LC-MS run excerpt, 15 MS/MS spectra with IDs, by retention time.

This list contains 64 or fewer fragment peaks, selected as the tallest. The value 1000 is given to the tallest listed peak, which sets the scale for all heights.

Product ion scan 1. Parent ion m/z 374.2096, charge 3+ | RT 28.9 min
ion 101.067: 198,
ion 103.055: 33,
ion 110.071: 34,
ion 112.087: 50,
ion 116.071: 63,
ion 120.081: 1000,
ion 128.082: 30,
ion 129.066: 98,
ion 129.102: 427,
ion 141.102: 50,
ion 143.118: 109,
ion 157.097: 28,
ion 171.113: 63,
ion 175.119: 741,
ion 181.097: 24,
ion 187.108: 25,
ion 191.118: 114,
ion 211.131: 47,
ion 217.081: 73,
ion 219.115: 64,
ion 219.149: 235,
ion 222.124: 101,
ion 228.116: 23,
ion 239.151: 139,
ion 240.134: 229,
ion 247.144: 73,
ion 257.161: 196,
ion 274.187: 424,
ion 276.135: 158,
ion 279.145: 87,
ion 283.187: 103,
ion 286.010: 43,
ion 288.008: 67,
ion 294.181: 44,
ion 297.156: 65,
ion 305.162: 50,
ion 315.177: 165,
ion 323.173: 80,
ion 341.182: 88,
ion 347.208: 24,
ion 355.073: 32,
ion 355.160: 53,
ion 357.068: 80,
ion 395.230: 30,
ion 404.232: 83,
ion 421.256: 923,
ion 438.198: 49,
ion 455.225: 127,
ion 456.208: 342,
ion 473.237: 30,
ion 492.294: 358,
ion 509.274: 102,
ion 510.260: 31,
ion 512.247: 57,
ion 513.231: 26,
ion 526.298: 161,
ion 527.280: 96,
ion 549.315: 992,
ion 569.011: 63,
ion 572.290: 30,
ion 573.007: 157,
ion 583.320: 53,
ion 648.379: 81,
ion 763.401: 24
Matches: {"QKTDVGAFVR": "near certain"}
Peak assignments: immonium R-NH3 at 112.087; immonium F at 120.081; GA internal at 129.066; VG-CO internal at 129.102; VG internal at 157.097; y1 at 175.119; AF-CO internal at 191.118; y3^2 at 211.131; TD internal at 217.081; AF internal at 219.115; FV-CO internal at 219.149; b4-H2O^2 at 228.116; b2-H2O at 239.151; b2-NH3 at 240.134; FV internal at 247.144; b2 at 257.161; y2 at 274.187; GAF internal at 276.135; b3-NH3 at 341.182; y3-NH3 at 404.232; y3 at 421.256; b4-H2O at 455.225; b4-NH3 at 456.208; b4 at 473.237; y4 at 492.294; y5 at 549.315; y6 at 648.379; y7 at 763.401

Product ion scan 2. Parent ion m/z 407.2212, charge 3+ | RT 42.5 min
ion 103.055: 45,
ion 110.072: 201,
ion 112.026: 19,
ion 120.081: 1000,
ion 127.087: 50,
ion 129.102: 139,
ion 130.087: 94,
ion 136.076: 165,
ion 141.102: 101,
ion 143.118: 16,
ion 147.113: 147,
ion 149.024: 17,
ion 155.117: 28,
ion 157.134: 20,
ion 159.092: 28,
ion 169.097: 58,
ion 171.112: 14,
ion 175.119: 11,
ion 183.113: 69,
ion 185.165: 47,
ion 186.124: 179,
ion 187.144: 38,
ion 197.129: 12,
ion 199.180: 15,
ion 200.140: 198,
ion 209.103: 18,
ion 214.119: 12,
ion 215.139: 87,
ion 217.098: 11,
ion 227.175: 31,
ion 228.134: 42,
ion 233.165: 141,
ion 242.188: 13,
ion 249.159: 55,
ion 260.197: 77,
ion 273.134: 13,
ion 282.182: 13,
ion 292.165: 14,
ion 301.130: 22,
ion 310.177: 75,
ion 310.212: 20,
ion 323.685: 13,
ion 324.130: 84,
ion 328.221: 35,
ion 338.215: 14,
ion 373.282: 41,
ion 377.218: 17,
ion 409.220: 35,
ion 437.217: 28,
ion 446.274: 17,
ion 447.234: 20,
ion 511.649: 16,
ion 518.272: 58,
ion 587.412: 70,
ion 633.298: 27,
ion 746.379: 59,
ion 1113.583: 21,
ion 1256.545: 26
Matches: {"FLNVIDAHYK": "near certain"}
Peak assignments: immonium H at 110.072; immonium F at 120.081; y1-H2O at 129.102; y1-NH3 at 130.087; immonium Y at 136.076; y1 at 147.113; NV-CO internal at 186.124; LN-CO internal at 200.140; AH internal at 209.103; NV internal at 214.119; LN internal at 228.134; a2 at 233.165; HY-CO internal at 273.134; y2-H2O at 292.165; HY internal at 301.130; y2 at 310.177; DAH internal at 324.130; y3 at 447.234; y4 at 518.272; y5 at 633.298; y6 at 746.379

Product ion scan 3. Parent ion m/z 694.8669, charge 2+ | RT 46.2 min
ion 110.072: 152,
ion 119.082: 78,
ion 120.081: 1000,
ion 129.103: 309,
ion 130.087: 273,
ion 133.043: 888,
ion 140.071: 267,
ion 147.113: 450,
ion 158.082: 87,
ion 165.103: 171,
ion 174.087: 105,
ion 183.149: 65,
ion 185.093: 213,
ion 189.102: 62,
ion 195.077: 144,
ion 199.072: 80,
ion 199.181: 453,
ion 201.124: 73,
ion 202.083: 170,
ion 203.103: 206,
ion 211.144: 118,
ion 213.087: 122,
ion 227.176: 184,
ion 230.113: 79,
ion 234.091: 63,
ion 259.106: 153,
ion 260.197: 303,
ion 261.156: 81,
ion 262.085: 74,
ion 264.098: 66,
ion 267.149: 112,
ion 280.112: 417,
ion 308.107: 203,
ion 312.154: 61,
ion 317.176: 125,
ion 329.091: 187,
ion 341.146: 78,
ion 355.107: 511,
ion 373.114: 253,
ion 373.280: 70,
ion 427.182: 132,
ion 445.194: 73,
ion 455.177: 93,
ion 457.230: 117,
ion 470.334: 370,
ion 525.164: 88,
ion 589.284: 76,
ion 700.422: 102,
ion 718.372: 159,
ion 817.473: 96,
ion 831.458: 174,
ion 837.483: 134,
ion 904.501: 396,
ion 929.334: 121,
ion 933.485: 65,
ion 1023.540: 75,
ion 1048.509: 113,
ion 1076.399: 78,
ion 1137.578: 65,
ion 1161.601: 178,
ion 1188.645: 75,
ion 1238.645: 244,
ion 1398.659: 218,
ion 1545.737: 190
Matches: {"ESIDILTQEVNK": "very likely"}
Peak assignments: y1-H2O at 129.103; y1-NH3 at 130.087; y1 at 147.113; b2-H2O at 199.072; y2 at 261.156; b3-H2O at 312.154; b4-H2O at 427.182; b4 at 445.194; y6 at 718.372; y7 at 831.458
Looks chimeric with: ETC[+57.0215]FFC[+57.0215]TNDAHTEPLLK (3+), giving y2 at 260.197; y3 at 373.280; y4 at 470.334; y6 at 700.422; y7 at 837.483; y11 at 1238.645; y13 at 1545.737

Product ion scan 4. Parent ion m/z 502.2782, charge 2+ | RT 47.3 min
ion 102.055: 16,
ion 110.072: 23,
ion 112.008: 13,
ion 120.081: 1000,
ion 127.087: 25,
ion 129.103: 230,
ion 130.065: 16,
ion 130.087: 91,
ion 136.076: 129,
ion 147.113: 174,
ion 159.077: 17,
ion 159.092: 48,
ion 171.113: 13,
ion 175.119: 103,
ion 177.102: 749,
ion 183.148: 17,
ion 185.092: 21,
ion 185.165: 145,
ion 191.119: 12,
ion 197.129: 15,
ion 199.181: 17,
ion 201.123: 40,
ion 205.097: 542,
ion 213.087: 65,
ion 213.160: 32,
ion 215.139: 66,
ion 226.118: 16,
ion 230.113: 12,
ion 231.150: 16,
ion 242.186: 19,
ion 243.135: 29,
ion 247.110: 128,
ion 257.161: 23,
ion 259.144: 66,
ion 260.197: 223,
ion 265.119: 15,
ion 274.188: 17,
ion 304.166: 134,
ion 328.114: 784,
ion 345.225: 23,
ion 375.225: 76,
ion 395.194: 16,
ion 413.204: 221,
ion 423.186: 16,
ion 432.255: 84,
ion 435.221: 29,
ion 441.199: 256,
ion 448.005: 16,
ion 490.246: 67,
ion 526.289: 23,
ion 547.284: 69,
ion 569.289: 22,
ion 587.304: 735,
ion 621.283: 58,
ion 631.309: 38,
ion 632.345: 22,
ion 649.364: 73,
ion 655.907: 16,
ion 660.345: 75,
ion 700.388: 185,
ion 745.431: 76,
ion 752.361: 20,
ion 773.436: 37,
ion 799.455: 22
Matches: {"GFVIPDDIK": "near certain"}
Peak assignments: immonium F at 120.081; y1-H2O at 129.103; y1-NH3 at 130.087; y1 at 147.113; a2 at 177.102; PD-CO internal at 185.092; VI-CO internal at 185.165; b2 at 205.097; PD internal at 213.087; VI internal at 213.160; y2-H2O at 242.186; y2 at 260.197; b3 at 304.166; PDD internal at 328.114; y3 at 375.225; IPDD internal at 441.199; y4 at 490.246; y5-H2O at 569.289; y5 at 587.304; y6 at 700.388; y7 at 799.455
Looks chimeric with: RGEIFGLIGESGSGK (3+), giving y5 at 435.221; y7 at 621.283; b6 at 660.345; b7 at 773.436

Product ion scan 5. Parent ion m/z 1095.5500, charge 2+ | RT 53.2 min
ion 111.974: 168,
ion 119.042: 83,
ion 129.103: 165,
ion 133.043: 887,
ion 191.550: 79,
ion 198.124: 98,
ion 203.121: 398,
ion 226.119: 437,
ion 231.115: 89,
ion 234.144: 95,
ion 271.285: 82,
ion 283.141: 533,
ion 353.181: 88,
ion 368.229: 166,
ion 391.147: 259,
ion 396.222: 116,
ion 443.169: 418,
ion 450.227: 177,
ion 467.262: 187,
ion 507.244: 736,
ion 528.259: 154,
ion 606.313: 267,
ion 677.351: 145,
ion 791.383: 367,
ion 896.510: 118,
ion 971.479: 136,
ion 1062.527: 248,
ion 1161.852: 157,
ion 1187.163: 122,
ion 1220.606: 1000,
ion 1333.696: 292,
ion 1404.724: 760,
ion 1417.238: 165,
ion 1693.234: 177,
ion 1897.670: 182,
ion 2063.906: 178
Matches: {"MVC[+57.0215]PQGIAIGTSAINAVGSESK": "near certain"}
Peak assignments: y1-H2O at 129.103; immonium C(cam) at 133.043; PQ-CO internal at 198.124; a2 at 203.121; PQ internal at 226.119; b2 at 231.115; y2 at 234.144; PQG internal at 283.141; b3 at 391.147; PQGI internal at 396.222; C[+57.0215]PQG internal at 443.169; y4 at 450.227; PQGIA internal at 467.262; y5 at 507.244; y6 at 606.313; y7 at 677.351; y8 at 791.383; y20-H2O^2 at 971.479; y11 at 1062.527; y13 at 1220.606; y14 at 1333.696; y15 at 1404.724

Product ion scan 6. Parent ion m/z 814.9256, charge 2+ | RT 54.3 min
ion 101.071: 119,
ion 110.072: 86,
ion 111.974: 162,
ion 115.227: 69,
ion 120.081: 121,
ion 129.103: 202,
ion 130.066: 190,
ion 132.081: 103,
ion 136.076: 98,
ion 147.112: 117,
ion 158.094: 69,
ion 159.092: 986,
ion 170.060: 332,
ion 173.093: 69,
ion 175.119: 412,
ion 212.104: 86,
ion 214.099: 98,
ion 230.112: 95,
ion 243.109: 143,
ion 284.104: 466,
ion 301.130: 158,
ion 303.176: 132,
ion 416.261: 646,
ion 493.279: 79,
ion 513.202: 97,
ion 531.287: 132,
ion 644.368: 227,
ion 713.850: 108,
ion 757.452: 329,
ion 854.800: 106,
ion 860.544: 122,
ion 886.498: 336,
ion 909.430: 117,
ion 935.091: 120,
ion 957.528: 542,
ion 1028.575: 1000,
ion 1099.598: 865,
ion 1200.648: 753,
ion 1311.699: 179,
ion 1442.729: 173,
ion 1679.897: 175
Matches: {"WNQTAAAEILDIQR": "near certain"}
Peak assignments: immonium Q at 101.071; y1-NH3 at 158.094; immonium W at 159.092; TA internal at 173.093; y1 at 175.119; QT-H2O internal at 212.104; QT internal at 230.112; NQ internal at 243.109; b2-NH3 at 284.104; b2 at 301.130; y2 at 303.176; y3 at 416.261; b4-NH3 at 513.202; y4 at 531.287; y5 at 644.368; y6 at 757.452; y7 at 886.498; y8 at 957.528; y9 at 1028.575; y10 at 1099.598; y11 at 1200.648; y12-NH3 at 1311.699

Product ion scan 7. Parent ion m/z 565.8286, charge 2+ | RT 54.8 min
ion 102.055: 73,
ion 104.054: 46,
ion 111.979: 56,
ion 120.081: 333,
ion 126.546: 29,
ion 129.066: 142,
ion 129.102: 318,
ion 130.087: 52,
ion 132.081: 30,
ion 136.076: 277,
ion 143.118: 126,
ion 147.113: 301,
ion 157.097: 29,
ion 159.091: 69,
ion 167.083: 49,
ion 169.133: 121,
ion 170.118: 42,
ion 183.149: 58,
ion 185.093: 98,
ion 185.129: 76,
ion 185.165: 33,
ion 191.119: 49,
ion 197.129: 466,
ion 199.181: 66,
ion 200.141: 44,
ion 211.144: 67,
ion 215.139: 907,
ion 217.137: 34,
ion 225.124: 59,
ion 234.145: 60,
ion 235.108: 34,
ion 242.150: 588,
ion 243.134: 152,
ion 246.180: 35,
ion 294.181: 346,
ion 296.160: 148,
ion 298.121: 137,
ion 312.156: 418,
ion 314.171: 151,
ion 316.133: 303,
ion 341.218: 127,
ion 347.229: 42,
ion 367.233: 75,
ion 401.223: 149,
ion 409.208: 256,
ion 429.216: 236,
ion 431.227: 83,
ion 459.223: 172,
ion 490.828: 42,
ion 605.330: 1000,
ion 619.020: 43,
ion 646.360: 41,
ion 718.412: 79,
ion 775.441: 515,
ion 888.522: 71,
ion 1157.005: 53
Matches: {"EIAVIPVDFK": "near certain"}
Peak assignments: a1 at 102.055; immonium F at 120.081; y1-H2O at 129.102; y1-NH3 at 130.087; y1 at 147.113; PV-CO internal at 169.133; IP-CO internal at 183.149; IA internal at 185.129; PV internal at 197.129; IP internal at 211.144; a2 at 215.139; b2-H2O at 225.124; b2 at 243.134; y2 at 294.181; b3-H2O at 296.160; PVD internal at 312.156; b3 at 314.171; y3 at 409.208; PVDF internal at 459.223; y5 at 605.330; y6 at 718.412; y8 at 888.522

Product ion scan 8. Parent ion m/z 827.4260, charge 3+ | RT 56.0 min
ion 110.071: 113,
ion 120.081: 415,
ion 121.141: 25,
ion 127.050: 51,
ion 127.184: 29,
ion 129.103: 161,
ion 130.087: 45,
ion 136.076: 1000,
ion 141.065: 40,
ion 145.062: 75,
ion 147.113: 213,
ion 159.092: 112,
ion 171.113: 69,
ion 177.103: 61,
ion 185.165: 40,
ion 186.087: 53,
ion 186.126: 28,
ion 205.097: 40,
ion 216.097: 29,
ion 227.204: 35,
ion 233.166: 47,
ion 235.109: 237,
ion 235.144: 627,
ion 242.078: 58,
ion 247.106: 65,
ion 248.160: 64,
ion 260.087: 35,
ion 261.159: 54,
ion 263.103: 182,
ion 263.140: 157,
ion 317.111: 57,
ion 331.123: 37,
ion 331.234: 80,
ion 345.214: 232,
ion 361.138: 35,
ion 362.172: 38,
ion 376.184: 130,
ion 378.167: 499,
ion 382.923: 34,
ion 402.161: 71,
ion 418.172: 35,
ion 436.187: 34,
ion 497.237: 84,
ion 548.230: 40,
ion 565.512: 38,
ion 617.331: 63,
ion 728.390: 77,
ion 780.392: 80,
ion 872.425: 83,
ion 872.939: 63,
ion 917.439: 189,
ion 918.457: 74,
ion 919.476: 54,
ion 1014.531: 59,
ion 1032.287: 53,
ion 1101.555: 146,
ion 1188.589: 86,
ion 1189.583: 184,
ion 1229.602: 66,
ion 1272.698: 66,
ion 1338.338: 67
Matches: {"YVDFIVANTDLQALHYSNAPTK": "very likely"}
Peak assignments: immonium H at 110.071; immonium F at 120.081; y1-H2O at 129.103; y1-NH3 at 130.087; immonium Y at 136.076; y1 at 147.113; VA internal at 171.113; AN internal at 186.087; NT internal at 216.097; FI-CO internal at 233.166; DF-CO internal at 235.109; a2 at 235.144; y2 at 248.160; FI internal at 261.159; DF internal at 263.103; b2 at 263.140; NTD internal at 331.123; y3 at 345.214; VDF internal at 362.172; DFI internal at 376.184; b3 at 378.167; ANTD internal at 402.161; y6 at 617.331; y7 at 780.392; y16^2 at 872.425; y8 at 917.439; y10 at 1101.555

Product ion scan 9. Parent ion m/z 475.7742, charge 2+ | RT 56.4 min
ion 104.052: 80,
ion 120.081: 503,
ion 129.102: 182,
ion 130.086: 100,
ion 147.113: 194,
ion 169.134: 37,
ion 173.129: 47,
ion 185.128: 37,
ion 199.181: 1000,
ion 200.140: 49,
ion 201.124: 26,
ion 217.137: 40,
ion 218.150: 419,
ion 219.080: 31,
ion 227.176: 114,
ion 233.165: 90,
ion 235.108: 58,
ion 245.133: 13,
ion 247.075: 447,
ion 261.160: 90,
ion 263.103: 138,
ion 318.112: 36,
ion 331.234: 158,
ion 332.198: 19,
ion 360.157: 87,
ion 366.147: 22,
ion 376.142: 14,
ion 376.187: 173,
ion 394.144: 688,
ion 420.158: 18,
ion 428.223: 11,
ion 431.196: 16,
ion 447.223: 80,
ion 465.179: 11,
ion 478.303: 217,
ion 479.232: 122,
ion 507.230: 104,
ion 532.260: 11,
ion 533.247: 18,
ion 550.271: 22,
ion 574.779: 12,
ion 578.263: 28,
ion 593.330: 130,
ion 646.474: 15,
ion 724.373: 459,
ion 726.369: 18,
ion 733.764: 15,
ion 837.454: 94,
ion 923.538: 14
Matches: {"LIMDFLAK": "near certain"}
Peak assignments: immonium M at 104.052; immonium F at 120.081; y1-H2O at 129.102; y1-NH3 at 130.086; y1 at 147.113; LA internal at 185.128; a2 at 199.181; y2-H2O at 200.140; y2-NH3 at 201.124; IM-CO internal at 217.137; y2 at 218.150; MD-CO internal at 219.080; b2 at 227.176; FL-CO internal at 233.165; DF-CO internal at 235.108; IM internal at 245.133; MD internal at 247.075; FL internal at 261.160; DF internal at 263.103; y3 at 331.234; FLA internal at 332.198; IMD internal at 360.157; DFL internal at 376.187; MDF internal at 394.144; DFLA internal at 447.223; y4 at 478.303; IMDF internal at 507.230; y5 at 593.330; y6 at 724.373; y7 at 837.454

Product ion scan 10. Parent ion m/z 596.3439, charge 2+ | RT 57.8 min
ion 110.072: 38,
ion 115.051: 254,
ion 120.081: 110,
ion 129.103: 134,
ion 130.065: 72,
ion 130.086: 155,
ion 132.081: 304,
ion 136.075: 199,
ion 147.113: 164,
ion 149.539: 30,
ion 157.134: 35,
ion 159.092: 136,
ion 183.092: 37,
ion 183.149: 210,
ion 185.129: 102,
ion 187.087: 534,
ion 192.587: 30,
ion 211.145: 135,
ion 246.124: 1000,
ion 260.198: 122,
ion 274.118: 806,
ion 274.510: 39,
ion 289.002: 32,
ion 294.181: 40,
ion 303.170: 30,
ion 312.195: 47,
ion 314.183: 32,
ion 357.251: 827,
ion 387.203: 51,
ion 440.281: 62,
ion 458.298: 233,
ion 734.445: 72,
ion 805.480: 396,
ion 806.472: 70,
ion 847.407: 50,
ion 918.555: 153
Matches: {"SWIALYTPIK": "near certain"}
Peak assignments: y1-H2O at 129.103; y1-NH3 at 130.086; immonium Y at 136.075; y1 at 147.113; IA-CO internal at 157.134; immonium W at 159.092; PI-CO internal at 183.149; IA internal at 185.129; PI internal at 211.145; a2 at 246.124; y2 at 260.198; b2 at 274.118; TPI-H2O internal at 294.181; TPI internal at 312.195; y3 at 357.251; b3 at 387.203; y4-H2O at 440.281; y4 at 458.298; y6 at 734.445; y7 at 805.480; y8 at 918.555

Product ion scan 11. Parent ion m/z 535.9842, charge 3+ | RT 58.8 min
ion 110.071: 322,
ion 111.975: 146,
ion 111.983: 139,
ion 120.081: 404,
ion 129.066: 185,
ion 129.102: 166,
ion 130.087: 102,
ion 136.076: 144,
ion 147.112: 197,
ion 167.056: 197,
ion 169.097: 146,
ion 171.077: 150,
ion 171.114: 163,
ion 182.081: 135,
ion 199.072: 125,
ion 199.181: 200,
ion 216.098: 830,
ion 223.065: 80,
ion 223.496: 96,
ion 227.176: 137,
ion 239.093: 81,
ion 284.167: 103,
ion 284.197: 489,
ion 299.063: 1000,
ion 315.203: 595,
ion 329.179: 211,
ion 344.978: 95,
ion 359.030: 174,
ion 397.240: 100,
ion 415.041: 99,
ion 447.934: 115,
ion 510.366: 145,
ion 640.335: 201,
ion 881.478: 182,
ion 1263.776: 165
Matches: {"TNLIGLILQTSHPAK": "very likely"}
Peak assignments: immonium H at 110.071; y1-H2O at 129.102; y1-NH3 at 130.087; y1 at 147.112; b2-NH3 at 199.072; b2 at 216.098; LIG internal at 284.197; y3 at 315.203; b3 at 329.179; y6 at 640.335; y8 at 881.478

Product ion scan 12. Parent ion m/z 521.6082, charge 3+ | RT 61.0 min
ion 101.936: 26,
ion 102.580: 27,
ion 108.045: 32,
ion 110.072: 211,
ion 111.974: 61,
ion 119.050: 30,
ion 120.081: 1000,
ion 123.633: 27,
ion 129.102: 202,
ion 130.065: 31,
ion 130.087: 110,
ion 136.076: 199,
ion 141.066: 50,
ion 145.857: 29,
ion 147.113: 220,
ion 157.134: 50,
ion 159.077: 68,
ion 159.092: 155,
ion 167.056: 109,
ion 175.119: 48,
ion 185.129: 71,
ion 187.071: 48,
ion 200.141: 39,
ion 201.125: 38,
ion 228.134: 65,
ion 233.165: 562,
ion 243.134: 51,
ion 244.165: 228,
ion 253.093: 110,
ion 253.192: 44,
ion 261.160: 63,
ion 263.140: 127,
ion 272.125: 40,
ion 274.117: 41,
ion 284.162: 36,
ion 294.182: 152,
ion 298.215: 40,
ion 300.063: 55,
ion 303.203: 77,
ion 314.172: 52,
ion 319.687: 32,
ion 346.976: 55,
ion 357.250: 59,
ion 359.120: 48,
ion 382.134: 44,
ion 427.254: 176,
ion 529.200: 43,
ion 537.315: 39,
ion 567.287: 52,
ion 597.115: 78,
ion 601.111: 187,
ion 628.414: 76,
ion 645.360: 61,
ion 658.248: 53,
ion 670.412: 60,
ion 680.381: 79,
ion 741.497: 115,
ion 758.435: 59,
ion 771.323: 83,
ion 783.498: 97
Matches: {"GEGDVYALINLDGVK": "very likely"}
Peak assignments: y1-H2O at 129.102; y1-NH3 at 130.087; immonium Y at 136.076; y1 at 147.113; a2 at 159.077; b2 at 187.071; y3 at 303.203; y6-H2O^2 at 314.172; b4 at 359.120; y8-H2O^2 at 427.254; y6 at 645.360; y7 at 758.435

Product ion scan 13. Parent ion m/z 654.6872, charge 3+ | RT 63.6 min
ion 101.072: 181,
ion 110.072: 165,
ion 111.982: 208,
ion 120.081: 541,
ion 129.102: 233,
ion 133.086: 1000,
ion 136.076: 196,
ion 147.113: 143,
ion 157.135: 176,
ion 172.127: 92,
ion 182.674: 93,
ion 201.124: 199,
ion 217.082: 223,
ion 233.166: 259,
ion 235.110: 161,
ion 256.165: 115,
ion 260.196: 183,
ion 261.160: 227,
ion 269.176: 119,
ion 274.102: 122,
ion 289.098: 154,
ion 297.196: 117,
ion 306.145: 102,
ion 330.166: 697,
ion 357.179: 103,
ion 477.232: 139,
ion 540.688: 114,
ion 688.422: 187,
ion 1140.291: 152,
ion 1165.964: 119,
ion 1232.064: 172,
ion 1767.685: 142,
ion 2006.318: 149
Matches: {"TDIFIQPSGDTVVTLDIK": "very likely"}
Peak assignments: immonium Q at 101.072; immonium F at 120.081; y1-H2O at 129.102; y1 at 147.113; b2 at 217.082; y2 at 260.196; GDT internal at 274.102; b3 at 330.166; b4 at 477.232; y6 at 688.422

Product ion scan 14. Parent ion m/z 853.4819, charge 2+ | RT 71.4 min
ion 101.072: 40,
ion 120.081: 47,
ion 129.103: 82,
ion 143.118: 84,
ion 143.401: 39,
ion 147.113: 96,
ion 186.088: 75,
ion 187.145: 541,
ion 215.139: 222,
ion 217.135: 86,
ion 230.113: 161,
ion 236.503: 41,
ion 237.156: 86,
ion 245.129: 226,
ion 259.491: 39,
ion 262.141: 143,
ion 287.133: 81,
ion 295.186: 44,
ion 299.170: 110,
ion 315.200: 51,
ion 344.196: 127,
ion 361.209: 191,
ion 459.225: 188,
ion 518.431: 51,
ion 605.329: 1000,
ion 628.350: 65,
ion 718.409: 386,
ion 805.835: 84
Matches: {"TLTQGLQFVIPFVDK": "very likely"}
Peak assignments: immonium Q at 101.072; immonium F at 120.081; y1-H2O at 129.103; y1 at 147.113; QG internal at 186.088; a2 at 187.145; b2 at 215.139; PF-CO internal at 217.135; TQ internal at 230.113; PF internal at 245.129; y2 at 262.141; TQG internal at 287.133; QGL internal at 299.170; PFV internal at 344.196; y3 at 361.209; PFVD internal at 459.225; y5 at 605.329; y6 at 718.409

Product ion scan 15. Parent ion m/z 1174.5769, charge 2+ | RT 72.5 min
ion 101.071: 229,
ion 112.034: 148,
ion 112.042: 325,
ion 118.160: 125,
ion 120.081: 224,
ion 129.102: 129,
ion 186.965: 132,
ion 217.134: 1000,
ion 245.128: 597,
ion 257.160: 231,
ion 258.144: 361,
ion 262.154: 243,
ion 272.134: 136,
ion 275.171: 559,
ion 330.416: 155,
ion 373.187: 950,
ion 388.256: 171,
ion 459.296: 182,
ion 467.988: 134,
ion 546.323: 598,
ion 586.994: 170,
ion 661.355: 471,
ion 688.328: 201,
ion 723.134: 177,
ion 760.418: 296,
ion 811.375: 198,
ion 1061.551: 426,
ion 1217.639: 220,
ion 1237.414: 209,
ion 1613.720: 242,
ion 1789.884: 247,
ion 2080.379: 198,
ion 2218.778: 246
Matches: {"ADPFQSLDQEGVGMLVDSAIQK": "very likely"}
Peak assignments: immonium Q at 101.071; immonium F at 120.081; y1-H2O at 129.102; y2-H2O at 257.160; y2-NH3 at 258.144; y2 at 275.171; PFQ internal at 373.187; y3 at 388.256; y4 at 459.296; y5 at 546.323; y6 at 661.355; PFQSLD internal at 688.328; y7 at 760.418; y10 at 1061.551; y12 at 1217.639; y17 at 1789.884

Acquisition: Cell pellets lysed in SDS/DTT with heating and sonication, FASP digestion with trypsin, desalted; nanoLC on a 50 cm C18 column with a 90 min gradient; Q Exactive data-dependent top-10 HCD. Experimental condition: organism: Treponema pedis; material: cell pellet. The enzyme used for digestion was trypsin. MS used: Q Exactive.